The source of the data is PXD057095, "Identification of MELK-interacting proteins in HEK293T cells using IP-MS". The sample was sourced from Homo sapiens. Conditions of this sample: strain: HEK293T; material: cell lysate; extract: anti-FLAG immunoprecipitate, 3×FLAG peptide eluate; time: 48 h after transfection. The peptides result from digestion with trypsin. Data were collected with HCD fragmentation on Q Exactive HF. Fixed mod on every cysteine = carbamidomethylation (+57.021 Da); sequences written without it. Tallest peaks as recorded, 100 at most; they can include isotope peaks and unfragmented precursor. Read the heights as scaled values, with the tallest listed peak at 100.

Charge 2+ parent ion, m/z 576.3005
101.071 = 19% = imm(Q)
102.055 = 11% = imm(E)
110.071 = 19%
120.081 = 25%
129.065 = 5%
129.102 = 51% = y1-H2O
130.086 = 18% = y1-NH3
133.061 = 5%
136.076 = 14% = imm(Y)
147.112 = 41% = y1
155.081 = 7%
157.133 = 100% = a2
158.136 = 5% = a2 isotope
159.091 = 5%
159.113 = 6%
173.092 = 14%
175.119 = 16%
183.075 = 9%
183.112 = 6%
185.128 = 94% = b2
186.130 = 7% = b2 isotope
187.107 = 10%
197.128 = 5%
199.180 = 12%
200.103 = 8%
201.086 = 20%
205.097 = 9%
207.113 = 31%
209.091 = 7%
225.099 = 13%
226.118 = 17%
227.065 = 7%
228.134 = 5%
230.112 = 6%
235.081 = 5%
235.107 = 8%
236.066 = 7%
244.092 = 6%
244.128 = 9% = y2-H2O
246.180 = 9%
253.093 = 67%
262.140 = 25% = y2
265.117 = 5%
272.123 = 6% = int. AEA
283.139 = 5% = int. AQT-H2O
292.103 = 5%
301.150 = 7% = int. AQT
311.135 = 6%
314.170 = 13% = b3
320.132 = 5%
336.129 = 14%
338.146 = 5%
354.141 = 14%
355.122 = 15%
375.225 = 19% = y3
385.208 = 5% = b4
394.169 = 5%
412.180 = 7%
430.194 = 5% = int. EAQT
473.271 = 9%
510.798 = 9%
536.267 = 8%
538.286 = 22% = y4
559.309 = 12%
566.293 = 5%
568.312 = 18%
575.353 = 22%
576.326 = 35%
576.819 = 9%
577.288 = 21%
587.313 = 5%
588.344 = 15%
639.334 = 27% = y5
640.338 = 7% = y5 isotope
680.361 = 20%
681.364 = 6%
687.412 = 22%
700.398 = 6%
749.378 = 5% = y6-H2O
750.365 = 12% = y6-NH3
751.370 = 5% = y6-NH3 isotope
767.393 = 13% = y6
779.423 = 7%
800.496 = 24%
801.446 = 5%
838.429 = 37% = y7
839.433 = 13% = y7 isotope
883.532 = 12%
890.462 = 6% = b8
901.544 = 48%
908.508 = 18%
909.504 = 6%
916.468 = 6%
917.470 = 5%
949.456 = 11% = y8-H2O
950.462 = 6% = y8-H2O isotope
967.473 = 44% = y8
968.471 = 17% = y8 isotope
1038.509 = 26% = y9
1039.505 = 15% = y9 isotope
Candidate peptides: {"LAEAQTYLDK": "99%"}
Elemental formula: C51H82N12O18 | Intensity explained: 47% | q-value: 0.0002 | Precursor neutral mass: 1150.586 Da